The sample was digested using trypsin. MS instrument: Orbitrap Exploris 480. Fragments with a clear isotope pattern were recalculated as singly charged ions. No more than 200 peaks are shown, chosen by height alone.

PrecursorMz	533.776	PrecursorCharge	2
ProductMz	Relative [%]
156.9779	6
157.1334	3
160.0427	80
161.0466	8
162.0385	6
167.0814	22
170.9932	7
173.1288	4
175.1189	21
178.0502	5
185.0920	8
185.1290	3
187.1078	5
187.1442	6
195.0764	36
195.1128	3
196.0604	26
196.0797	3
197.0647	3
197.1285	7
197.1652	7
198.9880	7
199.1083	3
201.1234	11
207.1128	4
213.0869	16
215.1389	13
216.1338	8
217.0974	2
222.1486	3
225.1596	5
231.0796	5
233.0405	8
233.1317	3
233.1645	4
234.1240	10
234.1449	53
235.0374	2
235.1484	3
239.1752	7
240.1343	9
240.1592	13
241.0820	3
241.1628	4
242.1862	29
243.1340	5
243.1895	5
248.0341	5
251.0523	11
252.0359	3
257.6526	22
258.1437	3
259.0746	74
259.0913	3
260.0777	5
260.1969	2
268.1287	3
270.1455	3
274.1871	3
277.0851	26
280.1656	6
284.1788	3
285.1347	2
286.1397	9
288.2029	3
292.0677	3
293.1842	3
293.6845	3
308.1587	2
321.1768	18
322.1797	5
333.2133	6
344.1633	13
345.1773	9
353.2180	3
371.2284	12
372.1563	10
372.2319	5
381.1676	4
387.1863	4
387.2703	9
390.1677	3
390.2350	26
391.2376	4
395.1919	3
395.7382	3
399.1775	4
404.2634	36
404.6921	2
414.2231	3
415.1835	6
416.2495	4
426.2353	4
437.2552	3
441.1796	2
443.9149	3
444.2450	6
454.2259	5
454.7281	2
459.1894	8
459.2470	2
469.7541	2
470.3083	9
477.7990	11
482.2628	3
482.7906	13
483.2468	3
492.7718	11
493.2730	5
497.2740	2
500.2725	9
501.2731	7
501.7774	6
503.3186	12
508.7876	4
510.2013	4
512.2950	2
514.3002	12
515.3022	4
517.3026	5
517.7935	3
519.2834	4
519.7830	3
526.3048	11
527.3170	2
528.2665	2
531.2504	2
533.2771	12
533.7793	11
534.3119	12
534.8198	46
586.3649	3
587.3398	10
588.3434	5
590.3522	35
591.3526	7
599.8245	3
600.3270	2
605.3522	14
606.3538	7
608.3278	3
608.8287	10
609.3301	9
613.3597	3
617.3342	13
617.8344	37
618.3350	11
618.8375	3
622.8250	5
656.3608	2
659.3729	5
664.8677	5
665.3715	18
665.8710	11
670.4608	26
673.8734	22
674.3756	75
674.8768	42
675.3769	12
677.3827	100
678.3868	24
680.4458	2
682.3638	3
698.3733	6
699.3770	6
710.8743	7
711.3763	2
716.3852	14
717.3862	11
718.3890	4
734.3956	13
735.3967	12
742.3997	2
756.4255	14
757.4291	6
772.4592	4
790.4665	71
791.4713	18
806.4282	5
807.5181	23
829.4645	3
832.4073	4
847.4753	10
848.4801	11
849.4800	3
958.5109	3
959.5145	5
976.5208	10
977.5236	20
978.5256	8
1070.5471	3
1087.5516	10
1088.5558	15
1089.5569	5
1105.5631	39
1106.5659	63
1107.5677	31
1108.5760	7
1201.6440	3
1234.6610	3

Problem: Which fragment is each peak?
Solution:
y2	234.1449
y3	333.2133
y4	390.2350
y5	503.3186
y6	590.3522
y7	677.3827
y8	790.4665
y8++	395.7382
b2	277.0851
b3	390.1677
y2-H2O	216.1338
y7-H2O	659.3729
y8-H2O	772.4592
b2-CH4SO	213.0869
b2-H2O	259.0746
b3-H2O	372.1563
b4-H2O	459.1894
precursor-CH4SO++	501.7774
precursor++	533.7793
SLG-H2O internal	240.1343
SLG internal	258.1437
SSLG internal	345.1773
y2 M+1	235.1484
b2-H2O M+1	260.0777
y4 M+1	391.2376
y6 M+1	591.3526
y7 M+1	678.3868
y8 M+1	791.4713

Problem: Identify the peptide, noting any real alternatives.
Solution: EM(+15.99)ISSLGVSK
Confidence: very high, 99%